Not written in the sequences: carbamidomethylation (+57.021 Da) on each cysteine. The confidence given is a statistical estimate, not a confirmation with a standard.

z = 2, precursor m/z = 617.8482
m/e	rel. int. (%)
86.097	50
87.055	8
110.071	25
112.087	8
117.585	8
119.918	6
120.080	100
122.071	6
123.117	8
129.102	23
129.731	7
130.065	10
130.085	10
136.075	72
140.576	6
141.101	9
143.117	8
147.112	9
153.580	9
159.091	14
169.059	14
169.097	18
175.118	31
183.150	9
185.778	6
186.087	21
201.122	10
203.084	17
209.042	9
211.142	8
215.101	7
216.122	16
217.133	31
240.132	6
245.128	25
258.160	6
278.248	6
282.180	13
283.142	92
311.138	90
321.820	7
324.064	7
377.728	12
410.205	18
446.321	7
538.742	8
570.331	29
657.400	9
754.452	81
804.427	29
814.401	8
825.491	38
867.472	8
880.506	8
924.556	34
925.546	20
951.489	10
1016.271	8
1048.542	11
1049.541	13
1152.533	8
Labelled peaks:
- y1, 175.118
- y7, 657.400
- y8, 754.452
- y8 2+, 377.728
- y9, 825.491
- y10, 924.556
- b2, 311.138
- b3, 410.205
- a2, 283.142
- AP-CO internal, 141.101
- AP internal, 169.097
- GGA internal, 186.087
- APA internal, 240.132
- PAL internal, 282.180
- Imm-L/I, 86.097
- Imm-R-NH3, 112.087
- Imm-F, 120.080
- Imm-Y, 136.075
Top candidate: FYVAPALLGGAR (prob. 0.90)
PTMs: none; Formula: C59H91N15O14; Explained intensity: 58%; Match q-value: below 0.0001; Organism: Nitrospira moscoviensis; Neutral mass: 1233.682 Da; Residues the ladder does not order: F1-Y2, A6-A11

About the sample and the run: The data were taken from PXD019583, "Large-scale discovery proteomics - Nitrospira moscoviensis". Sample organism: Nitrospira moscoviensis. The sample: run type: fraction series; strain: M-1; genome: NZ_CP011801.1; material: cells; medium: NOB mineral salts medium with nitrite; setting: membrane bioreactor, steady state; extract: soluble protein fraction, high pH reversed-phase fractionated; fraction: high pH fraction 8. The peptides result from digestion with trypsin. Instrument: Q Exactive.